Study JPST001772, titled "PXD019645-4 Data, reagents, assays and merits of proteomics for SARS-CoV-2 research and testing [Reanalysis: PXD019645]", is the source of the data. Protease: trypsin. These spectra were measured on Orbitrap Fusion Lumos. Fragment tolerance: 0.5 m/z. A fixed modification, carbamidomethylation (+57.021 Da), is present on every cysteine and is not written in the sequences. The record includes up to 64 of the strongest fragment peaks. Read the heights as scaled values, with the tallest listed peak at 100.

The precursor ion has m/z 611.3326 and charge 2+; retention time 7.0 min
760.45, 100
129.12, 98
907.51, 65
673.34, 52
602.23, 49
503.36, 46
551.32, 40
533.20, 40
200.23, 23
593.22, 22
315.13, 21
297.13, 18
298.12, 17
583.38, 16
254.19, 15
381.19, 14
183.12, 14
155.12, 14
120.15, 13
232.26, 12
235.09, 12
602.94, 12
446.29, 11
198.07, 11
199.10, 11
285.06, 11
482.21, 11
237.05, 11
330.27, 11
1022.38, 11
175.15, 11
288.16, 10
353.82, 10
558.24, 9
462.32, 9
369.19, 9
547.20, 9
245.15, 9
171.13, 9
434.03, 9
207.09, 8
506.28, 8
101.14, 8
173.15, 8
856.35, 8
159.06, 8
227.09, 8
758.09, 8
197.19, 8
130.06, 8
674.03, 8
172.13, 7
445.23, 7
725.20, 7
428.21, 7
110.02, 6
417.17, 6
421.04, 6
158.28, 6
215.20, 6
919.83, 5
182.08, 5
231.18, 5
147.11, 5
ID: KADFSAVGTIGR
Confidence: 99%
PTMs: none
Chemical formula: C53H88N16O17
Calculated mass: 1220.6513 Da
Matched intensity: 42%
Bonds covered: 8 of 11
Interpreted peaks: 760.45 = y8, 907.51 = y9, 673.34 = y7, 503.36 = y5, 200.23 = b2, 315.13 = b3, 297.13 = b3-H2O, 183.12 = b2-NH3, 120.15 = imm. F, 232.26 = y2, 446.29 = y4, 1022.38 = y10, 175.15 = y1, 462.32 = b4, 101.14 = a1, 445.23 = b4-NH3, 428.21 = y4-H2O, 158.28 = y1-NH3, 215.20 = y2-NH3, 182.08 = b2-H2O